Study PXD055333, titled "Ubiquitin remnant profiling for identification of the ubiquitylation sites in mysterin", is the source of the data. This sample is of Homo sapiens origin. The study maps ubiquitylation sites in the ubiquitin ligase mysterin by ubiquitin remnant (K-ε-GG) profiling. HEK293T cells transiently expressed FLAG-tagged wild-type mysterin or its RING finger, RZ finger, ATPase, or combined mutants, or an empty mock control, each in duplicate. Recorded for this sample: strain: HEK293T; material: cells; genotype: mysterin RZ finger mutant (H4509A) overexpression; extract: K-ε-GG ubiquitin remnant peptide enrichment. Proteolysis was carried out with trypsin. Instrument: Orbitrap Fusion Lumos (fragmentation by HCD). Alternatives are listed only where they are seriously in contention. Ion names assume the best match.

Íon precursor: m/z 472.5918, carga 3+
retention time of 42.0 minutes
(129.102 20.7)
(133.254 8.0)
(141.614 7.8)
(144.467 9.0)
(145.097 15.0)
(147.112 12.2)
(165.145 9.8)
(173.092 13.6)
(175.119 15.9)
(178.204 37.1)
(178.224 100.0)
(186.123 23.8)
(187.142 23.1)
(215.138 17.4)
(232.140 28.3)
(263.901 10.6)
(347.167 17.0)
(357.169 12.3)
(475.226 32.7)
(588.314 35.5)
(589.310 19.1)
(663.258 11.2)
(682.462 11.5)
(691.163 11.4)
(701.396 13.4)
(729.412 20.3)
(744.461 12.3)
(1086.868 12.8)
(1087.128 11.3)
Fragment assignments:
175.119,y1 +R
232.140,y2 +G
347.167,y3 +D
475.226,y4 +Q
588.314,y5 +L
701.396,y6 +L
173.092,b2 +TA
145.097,a2
Ranked matches:
* TAQK[+114.0429]TALLQDGR | firm, 99%
Modified residues: a diglycine remnant of ubiquitin on K4
Chemical formula: C58H102N20O21
Calculated monoisotopic mass: 1414.7528 Da
Bonds covered: 7 of 11
Measured neutral mass: 1414.754 Da
Residues the ladder does not order: T1-A2, Q3-A6